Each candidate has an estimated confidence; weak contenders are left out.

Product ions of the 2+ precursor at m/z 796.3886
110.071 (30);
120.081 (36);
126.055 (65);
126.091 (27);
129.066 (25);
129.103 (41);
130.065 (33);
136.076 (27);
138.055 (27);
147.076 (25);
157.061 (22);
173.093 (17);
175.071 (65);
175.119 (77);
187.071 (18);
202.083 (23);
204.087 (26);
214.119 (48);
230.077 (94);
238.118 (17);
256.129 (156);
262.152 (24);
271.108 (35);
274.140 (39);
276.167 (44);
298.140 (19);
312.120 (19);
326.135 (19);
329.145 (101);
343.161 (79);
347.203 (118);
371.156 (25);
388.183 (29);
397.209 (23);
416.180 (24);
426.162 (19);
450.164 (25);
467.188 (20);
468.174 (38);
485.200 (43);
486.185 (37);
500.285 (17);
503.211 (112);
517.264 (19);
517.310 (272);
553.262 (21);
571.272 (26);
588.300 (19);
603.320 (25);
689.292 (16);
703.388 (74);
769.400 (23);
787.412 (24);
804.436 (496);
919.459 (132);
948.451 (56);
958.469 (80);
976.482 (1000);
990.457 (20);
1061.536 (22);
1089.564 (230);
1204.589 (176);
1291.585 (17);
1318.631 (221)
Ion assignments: none made
Rank 1: unidentified

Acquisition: The sample analysed here came from Homo sapiens. Experimental condition: strain: HEK293T; material: cell lysate pulldown; extract: neutravidin affinity pulldown. Digest: trypsin. What were the spectra measured on? Orbitrap Exploris 480. Where isotope peaks gave a fragment's charge, it was converted to its singly charged m/z.